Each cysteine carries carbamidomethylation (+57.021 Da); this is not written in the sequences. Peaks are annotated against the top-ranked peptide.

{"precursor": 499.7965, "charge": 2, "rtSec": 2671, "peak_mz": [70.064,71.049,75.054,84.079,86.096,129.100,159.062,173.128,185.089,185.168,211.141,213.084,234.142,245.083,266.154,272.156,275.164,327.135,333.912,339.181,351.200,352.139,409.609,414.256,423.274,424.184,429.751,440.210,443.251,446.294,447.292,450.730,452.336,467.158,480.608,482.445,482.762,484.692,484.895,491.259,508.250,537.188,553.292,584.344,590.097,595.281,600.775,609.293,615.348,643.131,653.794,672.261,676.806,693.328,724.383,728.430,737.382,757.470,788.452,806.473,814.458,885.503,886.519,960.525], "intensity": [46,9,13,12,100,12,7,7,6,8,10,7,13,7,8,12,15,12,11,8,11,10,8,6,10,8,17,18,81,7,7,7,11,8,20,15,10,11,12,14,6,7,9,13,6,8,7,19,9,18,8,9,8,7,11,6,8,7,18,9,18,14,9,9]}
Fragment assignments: y2 +SK (234.142); y4 +IV (446.294); y7 +DNI (788.452); y8 +P (885.503); y8^2+ (443.251); b2 +IP (211.141); b4 +DN (440.210); b5 +I (553.292); y1-H2O (129.100); immonium P (70.064); immonium K-NH3 (84.079); immonium L/I (86.096)
Best match: IPDNIIVSK
Reliability: 98%
Modifications: none
Calculated monoisotopic mass: 997.5808 Da
Precursor error: -2.4 ppm
Intensity explained: 40%
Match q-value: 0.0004
Residues the ladder does not order: D3-N4, I6-V7, S8-K9

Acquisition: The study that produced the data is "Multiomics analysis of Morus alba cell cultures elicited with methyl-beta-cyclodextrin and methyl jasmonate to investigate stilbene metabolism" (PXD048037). Species: Morus alba. Experimental condition: material: suspension culture cells; extract: total protein, phenol extraction, tryptic digest. Protein cleavage by trypsin. Setup: 6550 iFunnel Q-TOF LC/MS, CID.